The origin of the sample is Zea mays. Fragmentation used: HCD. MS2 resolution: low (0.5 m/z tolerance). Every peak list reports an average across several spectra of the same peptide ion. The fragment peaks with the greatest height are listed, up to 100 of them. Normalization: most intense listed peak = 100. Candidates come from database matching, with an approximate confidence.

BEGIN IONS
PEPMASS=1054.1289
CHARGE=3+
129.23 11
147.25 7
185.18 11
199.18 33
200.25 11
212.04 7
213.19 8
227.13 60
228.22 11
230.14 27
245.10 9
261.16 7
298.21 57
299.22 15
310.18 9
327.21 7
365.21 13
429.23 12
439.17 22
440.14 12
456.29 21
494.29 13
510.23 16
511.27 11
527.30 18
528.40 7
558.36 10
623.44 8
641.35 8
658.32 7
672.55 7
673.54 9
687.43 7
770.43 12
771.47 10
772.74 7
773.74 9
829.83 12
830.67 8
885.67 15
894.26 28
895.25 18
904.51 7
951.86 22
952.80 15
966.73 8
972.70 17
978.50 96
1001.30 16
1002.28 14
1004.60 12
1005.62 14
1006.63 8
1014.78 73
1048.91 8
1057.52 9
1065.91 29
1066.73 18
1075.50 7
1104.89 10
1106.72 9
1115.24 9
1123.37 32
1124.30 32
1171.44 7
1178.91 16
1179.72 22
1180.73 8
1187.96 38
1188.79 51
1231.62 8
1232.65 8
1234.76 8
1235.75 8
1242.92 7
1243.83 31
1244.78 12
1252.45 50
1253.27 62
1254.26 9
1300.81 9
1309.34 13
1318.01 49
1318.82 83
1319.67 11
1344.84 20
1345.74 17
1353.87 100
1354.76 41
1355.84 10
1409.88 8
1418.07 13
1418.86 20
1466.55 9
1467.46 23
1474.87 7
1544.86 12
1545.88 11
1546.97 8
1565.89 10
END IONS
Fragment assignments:
| m/z | ion |
|---|---|
| 147.25 | y1+ +K |
| 365.21 | y3+ +SM |
| 494.29 | y4+ +E |
| 623.44 | y5+ +E |
| 770.43 | y6+ +F |
| 1004.60 | y8+ +PH |
| 1075.50 | y9+ +A |
| 1231.62 | y10+ +R |
| 1544.86 | y13+ +AEI |
| 772.74 | y13++ |
| 894.26 | y15++ +EI |
| 951.86 | y16++ +D |
| 1001.30 | y17++ +V |
| 1065.91 | y18++ +E |
| 1123.37 | y19++ +D |
| 1187.96 | y20++ +E |
| 1252.45 | y21++ +E |
| 1318.01 | y22++ +M |
| 1418.07 | y24++ +EA |
| 1466.55 | y25++ +P |
| 230.14 | b2+ +DN |
| 327.21 | b3+ +P |
| 456.29 | b4+ +E |
| 527.30 | b5+ +A |
| 658.32 | b6+ +M |
| 1005.62 | b26+++ |
| 261.16 | y2-NH3+ |
| 1057.52 | y9-H2O+ |
| 212.04 | b2-H2O+ |
| 213.19 | b2-NH3+ |
| 310.18 | b3-NH3+ |
| 439.17 | b4-NH3+ |
| 1344.84 | y11+ or y23-NH3++ |
| 528.40 | b5+ 13C |
| 1545.88 | y13+ 13C |
ID: DNPEAMEEDEVDEIAEIRAPHFEESMK - very high, 99%
Elemental formula: C132H202N34O52S2; Monoisotopic mass: 3159.3649 Da; Matched intensity: 31%